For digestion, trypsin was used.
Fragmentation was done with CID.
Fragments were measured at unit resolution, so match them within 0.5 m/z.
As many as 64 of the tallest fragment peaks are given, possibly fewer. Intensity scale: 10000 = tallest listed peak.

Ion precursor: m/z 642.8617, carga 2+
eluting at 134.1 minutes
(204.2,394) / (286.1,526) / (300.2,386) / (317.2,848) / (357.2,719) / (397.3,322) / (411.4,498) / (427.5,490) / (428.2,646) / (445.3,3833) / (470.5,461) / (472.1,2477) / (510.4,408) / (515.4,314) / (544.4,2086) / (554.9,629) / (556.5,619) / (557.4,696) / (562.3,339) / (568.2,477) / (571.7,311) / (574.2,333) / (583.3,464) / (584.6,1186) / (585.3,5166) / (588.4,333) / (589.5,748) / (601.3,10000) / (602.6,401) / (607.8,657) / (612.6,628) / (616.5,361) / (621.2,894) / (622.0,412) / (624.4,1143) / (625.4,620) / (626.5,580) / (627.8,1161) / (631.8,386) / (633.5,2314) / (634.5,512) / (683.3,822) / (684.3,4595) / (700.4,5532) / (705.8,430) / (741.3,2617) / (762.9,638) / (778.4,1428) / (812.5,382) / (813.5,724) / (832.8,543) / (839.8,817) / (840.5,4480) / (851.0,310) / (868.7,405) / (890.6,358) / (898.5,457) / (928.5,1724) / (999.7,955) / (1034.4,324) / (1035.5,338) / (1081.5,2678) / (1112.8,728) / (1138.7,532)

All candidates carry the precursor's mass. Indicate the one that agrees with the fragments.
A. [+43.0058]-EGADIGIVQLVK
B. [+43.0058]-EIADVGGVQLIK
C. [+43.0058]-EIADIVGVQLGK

C
A count of matched b and y ions gives 3 for A, 10 for B and 20 for C.

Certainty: high, 90%
Peak identities:
y2+ 204.2
b2+ 286.1
y3-NH3+ 300.2
y3+ 317.2
b3+ 357.2
y4-NH3+ 428.2
y4+ 445.3
b4+ 472.1
y5+ 544.4
y6-H2O+ 583.3
b5+ 585.3
y6+ 601.3
b6+ 684.3
y7+ 700.4
b7+ 741.3
y8+ 813.5
b8+ 840.5
y9+ 928.5
y10+ 999.7
b10+ 1081.5
y11+ 1112.8
b11+ 1138.7